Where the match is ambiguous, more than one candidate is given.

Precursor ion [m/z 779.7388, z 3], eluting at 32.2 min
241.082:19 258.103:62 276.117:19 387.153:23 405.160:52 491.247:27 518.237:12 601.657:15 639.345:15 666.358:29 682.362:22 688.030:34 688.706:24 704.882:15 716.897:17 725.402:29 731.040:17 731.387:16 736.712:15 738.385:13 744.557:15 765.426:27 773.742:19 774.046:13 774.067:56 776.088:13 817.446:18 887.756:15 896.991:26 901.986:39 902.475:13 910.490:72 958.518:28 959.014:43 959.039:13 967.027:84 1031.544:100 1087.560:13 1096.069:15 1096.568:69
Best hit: QFHVRLKTPGVDAPSWLEEQ
Chance of being right: 90%
Lower-ranked matches: -
Theoretical neutral mass: 2336.1913 Da | Precursor error: +1.4 ppm | Intensity explained: 66% | Cleavages seen: 7 of 19 | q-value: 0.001 | Observed mass: 2336.195 Da | Order taken from the database: Q1-F2, H3-A13, P14-S15
Identified fragments: y2 276.117 | y3-H2O 387.153 | y3 405.160 | y4 518.237 | y18³⁺ 688.030 | b13-NH3²⁺ 716.897 | b13²⁺ 725.402 | b14-NH3²⁺ 765.426 | p-H2O³⁺ 773.742 | p-NH3³⁺ 774.067 | b15²⁺ 817.446 | b16-NH3²⁺ 901.986 | b16²⁺ 910.490 | b17-NH3²⁺ 958.518 | b17-NH3²⁺ isotope 959.014 | b17²⁺ 967.027 | b18²⁺ 1031.544 | b19-NH3²⁺ 1087.560 | b19²⁺ 1096.069 | y19-NH3²⁺ 1096.568

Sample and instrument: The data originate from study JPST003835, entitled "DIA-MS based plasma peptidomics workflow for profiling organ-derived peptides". Origin (species): Mus musculus. The sample: material: kidney; extract: endogenous peptide extract. The peptides under study were measured in the absence of a protease digestion step. Note that the instrument was timsTOF HT.